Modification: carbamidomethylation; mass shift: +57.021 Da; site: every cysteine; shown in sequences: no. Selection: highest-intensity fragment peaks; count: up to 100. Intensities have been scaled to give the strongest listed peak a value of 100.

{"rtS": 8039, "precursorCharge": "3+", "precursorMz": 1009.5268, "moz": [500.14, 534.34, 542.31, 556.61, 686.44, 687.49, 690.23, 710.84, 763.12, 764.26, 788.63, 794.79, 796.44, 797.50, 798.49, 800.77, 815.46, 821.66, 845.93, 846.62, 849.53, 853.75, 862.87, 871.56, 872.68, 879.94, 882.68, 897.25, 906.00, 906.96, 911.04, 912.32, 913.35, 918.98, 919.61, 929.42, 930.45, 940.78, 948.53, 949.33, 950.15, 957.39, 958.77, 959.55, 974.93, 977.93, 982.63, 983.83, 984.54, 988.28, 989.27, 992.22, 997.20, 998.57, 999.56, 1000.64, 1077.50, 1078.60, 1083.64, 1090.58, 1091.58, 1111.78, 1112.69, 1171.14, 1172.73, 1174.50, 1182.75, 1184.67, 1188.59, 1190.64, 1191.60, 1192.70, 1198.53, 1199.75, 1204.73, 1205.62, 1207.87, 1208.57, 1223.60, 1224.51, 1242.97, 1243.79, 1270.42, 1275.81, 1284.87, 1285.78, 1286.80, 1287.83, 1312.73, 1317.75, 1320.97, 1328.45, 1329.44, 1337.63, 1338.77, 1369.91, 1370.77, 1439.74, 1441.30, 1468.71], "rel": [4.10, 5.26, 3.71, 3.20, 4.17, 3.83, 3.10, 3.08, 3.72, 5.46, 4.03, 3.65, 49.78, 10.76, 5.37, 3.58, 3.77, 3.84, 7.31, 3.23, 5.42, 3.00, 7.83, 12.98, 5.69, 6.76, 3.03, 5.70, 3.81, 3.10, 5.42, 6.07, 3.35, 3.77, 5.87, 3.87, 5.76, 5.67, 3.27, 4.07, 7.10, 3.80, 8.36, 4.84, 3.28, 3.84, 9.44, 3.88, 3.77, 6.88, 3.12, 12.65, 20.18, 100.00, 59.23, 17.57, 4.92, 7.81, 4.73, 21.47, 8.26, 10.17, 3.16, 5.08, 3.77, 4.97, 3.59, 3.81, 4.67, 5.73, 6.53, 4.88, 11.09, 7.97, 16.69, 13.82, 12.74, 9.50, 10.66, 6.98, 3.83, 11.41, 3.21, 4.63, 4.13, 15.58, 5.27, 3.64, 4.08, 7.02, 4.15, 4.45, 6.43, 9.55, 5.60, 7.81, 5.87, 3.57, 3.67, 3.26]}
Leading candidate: ELEAVAPEHTIFTSN[+0.9840]TSSIPITDIAVAAK [75%] or something else [25%]
Observed mass: 3025.559 Da
Assignments:
- 542.31: b5
- 871.56: b16²⁺
- 958.77: b18²⁺
- 998.57: y10
- 999.56: y10 13C
- 1077.50: b10
- 1111.78: y11
- 1112.69: y11 13C
- 1190.64: b11
- 1198.53: y12 or y23-H2O²⁺
- 1207.87: y23²⁺
- 1285.78: y13
- 1286.80: y13 13C
- 1337.63: b12
- 1338.77: b12 13C

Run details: The sample was taken from Magallana gigas. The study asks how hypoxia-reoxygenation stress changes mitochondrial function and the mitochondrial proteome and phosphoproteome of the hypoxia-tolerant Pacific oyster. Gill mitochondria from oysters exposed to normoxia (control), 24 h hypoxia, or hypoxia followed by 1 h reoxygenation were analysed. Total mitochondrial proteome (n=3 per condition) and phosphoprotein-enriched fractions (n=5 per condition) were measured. Recorded for this sample: material: gill mitochondria; extract: phosphoprotein-enriched mitochondrial proteins. Protein digestion was performed with trypsin. Fragmentation: CID. Fragment m/z values are accurate only to about 0.5.